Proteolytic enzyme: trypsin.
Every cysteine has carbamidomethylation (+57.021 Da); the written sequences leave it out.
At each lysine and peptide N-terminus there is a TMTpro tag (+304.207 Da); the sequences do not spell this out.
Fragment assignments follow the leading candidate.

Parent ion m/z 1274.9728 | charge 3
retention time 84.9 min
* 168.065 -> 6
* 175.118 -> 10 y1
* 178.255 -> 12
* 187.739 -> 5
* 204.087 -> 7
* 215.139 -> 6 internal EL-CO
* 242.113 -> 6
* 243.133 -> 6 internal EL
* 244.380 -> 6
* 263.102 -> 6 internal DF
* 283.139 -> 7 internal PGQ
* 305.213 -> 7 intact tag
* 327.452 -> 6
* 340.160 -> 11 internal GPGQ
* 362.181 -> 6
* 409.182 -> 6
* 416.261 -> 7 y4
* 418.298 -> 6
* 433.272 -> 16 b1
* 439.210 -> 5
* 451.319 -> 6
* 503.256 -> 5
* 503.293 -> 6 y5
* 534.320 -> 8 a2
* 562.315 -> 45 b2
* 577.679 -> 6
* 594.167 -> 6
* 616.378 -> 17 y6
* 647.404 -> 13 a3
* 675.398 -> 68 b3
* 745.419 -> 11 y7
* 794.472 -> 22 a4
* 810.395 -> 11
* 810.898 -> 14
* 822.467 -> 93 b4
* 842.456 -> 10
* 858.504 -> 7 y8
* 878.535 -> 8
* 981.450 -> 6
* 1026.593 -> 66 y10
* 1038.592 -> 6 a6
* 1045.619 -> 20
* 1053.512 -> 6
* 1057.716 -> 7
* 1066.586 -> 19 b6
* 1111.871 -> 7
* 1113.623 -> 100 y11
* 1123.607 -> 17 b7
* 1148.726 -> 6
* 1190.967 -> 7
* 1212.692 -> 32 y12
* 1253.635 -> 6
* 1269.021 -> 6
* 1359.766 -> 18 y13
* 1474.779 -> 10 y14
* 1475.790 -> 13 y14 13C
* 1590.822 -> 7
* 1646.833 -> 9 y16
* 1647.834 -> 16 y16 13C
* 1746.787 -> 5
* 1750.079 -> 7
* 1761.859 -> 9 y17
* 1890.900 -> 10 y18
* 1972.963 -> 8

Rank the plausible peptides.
{"QELFPFGPGQGDLELEDGDDFVSPALELSGALR": "very high, 99%"}

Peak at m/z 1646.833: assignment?
Ion: y16. m/z: 1646.833. Corresponds to the last 16 residues (GDDFVSPALELSGALR), charge 1+.

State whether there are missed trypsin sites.
There are none.